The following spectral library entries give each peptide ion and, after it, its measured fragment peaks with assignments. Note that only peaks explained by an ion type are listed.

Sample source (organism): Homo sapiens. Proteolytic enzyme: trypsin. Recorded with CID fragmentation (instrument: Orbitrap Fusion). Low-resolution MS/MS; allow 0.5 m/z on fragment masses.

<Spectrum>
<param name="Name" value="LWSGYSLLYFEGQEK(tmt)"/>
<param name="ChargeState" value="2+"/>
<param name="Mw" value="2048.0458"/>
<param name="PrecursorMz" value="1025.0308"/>
<mz_values>376.3 505.3 690.3 819.4 920.5 966.5 968.6 1083.6 1129.5 1242.6 1359.7 1442.7 1544.6</mz_values>
<intensity_values>30 26 65 38 15 80 22 25 100 52 25 17 16</intensity_values>
<label>"y1" "y2" "y4" "y5" "b8" "y6" "y14^2+" "b9" "y7" "y8" "b11" "y10" "b13"</label>
</Spectrum>
Match confidence: near certain, 99%

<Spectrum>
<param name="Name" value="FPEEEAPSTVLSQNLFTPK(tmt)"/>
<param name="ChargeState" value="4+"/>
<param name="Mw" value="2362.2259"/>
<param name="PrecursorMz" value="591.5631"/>
<mz_values>237.2 287.7 376.2 377.2 444.2 473.3 474.3 535.3 544.3 582.6 600.8 630.0 638.8 644.4 703.2 721.4 765.5 822.0 895.6 946.1 988.3 1087.4 1088.4</mz_values>
<intensity_values>15 5 17 3 12 33 4 30 19 100 22 23 18 12 5 4 6 16 12 17 5 8 4</intensity_values>
<label>"y2^2+" "y3^2+" "y1" "y1 isotope" "b8^2+" "y2" "y2 isotope" "b10-H2O^2+" "b10^2+" "y8^2+" "b11^2+" "y9-H2O^2+" "y9^2+" "b12^2+" "b6" "y4" "b14^2+" "b15^2+ or y13-H2O^2+" "b16^2+" "b17^2+" "b9" "b10" "b10 isotope"</label>
</Spectrum>
Match confidence: near certain, 99%

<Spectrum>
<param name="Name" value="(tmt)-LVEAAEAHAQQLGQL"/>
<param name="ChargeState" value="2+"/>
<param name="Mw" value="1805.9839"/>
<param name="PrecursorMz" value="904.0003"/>
<mz_values>442.2 571.4 625.3 642.4 689.3 713.4 745.9 757.3 774.4 838.4 842.4 894.8 913.5 965.5 1050.5 1051.5 1094.5 1121.5 1165.6 1249.6 1365.6 1377.7</mz_values>
<intensity_values>5 7 10 5 60 11 65 7 23 100 19 21 15 11 20 4 5 19 5 17 6 6</intensity_values>
<label>"b2" "b3" "b10^2+ or b4-NH3" "b4" "b11^2+" "b5" "b12^2+" "y7" "b13^2+" "b14^2+" "b6" "prec-H2O^2+" "b7" "y9" "b8" "b8 isotope" "y10" "b9" "y11" "b10" "y13" "b11"</label>
</Spectrum>
Match confidence: near certain, 99%

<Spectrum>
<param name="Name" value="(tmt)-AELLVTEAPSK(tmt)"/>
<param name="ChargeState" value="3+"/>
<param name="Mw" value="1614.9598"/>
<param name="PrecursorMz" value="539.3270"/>
<mz_values>280.7 316.3 376.3 428.6 463.2 484.4 493.2 528.9 533.4 560.3 561.3 621.0 631.4 632.4 755.4 856.4 985.5 986.4 1056.6 1057.5</mz_values>
<intensity_values>15 4 3 3 4 18 13 100 7 56 9 3 4 1 4 1 2 1 8 3</intensity_values>
<label>"y3^2+" "y4^2+" "y1" "b6^2+" "y2" "b7-H2O^2+" "b7^2+" "b8^2+" "prec-H2O^3+" "y3" "y3 isotope" "b10^2+" "y4" "y4 isotope" "b5" "b6" "b7" "b7 isotope" "b8" "b8 isotope"</label>
</Spectrum>
Match confidence: near certain, 99%